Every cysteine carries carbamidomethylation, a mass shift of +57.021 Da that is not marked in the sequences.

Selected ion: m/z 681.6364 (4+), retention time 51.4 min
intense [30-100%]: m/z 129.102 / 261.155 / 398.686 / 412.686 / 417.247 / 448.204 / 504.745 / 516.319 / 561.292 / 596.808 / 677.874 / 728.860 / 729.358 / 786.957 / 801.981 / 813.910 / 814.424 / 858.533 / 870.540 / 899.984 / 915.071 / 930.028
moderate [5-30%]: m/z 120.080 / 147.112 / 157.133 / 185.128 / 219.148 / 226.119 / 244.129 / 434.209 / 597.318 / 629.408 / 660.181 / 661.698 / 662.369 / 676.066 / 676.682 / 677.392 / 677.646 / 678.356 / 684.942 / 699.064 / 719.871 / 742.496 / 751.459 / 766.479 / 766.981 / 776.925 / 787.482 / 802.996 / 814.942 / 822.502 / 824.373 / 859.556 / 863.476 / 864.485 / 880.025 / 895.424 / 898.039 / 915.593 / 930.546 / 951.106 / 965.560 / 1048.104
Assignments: y1-H2O 129.10, y1 147.11, internal-AL-CO 157.13, internal-AL 185.13, y2-NH3 244.13, y2 261.16, b7++ 412.69, y4 417.25, b8++ 448.20, b9++ 504.75, y5 516.32, b10++ 561.29, b11++ 596.81, y6 629.41, p-NH3++++ 677.39, p-NH3++++ isotope 677.65, y13++ 684.94, b13-H2O++ 719.87, b13++ 728.86, b13++ isotope 729.36, y7 742.50, y14++ 766.48, y14++ isotope 766.98, y15++ 801.98, b15++ 813.91, b7 824.37, y16++ 858.53, y8 870.54, y17++ 915.07
Top hit: N[Deamidated]GQTREHALLAYTLGVKQLIVGVNK
Chance of being right: 90%
Other candidates: NGQ[Deamidated]TREHALLAYTLGVKQLIVGVNK (10%)
These differ only in where the modification sits.
Modified residues: deamidation on N1; Precursor error: +1.3 ppm; Cleavages seen: 15 of 24; Observed mass: 2722.516 Da

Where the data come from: The sample was obtained from Homo sapiens. Proteins were subjected to digestion with trypsin. Precursors were fragmented using HCD.